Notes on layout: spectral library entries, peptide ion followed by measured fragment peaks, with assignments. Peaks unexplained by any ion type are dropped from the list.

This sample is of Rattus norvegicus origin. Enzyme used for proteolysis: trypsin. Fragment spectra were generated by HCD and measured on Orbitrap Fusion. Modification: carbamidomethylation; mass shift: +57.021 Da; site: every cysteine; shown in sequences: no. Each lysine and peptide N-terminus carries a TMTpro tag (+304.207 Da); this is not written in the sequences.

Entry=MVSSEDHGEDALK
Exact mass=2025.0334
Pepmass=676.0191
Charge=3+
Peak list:
226.166=15 y1^2+
302.099=11 internal GED
305.214=46 intact tag
408.260=12 a1
436.255=45 b1
439.158=10 internal EDHG
451.320=100 y1
535.323=24 b2
545.762=19 b7^2+
564.404=27 y2
574.273=15 b8^2+
622.356=18 b3
635.442=34 y3
696.307=30 b10^2+
750.469=15 y4
838.430=19 b5
936.529=16 y6
953.457=81 b6
END
Confidence: very strong